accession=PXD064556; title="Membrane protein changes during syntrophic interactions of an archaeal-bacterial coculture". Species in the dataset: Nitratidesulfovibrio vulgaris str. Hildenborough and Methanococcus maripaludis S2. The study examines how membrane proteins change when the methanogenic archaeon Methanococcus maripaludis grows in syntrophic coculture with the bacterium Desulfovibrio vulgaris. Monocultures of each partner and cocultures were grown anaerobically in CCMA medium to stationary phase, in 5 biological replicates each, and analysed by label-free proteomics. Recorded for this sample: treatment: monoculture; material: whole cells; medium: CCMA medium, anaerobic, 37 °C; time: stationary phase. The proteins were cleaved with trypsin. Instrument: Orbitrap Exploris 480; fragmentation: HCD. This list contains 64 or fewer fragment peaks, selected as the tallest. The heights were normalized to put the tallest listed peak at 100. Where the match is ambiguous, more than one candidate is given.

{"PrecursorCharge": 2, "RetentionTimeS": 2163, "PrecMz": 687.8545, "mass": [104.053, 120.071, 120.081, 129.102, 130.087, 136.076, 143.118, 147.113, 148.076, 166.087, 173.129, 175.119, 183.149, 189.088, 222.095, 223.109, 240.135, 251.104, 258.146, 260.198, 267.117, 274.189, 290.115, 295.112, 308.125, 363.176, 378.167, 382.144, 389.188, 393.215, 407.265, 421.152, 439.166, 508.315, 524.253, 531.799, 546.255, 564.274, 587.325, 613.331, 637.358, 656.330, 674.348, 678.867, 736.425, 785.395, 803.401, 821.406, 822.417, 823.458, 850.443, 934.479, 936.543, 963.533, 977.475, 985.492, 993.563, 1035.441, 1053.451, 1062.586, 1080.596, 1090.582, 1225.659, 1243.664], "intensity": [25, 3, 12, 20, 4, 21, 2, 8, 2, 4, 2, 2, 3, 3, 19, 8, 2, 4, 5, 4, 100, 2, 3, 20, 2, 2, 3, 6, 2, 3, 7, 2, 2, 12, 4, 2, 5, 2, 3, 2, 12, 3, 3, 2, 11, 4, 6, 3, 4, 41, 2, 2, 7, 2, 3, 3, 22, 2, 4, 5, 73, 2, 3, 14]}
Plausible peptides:
1) MYSGLSVETFIK [0.99]
Formula: C63H99N13O19S; Cleavages seen: 11 of 11; Source protein: Histidinol dehydrogenase (hisD, P60862); Position in protein: 373-384; Observed mass: 1373.694 Da; Stretches of unproven order: none
Peak annotations: 104.053 imm(M); 120.081 imm(F); 129.102 y1-H2O; 130.087 y1-NH3; 136.076 imm(Y); 147.113 y1; 223.109 int(YS-CO); 240.135 int(SGL-H2O); 251.104 int(YS); 258.146 int(SGL); 260.198 y2; 267.117 a2; 290.115 int(YSG-H2O); 295.112 b2; 308.125 int(YSG); 378.167 int(ETF); 382.144 b3; 407.265 y3; 421.152 b4-H2O; 439.166 b4; 508.315 y4; 531.799 y10-H2O 2+; 613.331 y11-H2O 2+; 637.358 y5; 736.425 y6; 823.458 y7; 936.543 y8; 993.563 y9; 1062.586 y10-H2O; 1080.596 y10; 1225.659 y11-H2O; 1243.664 y11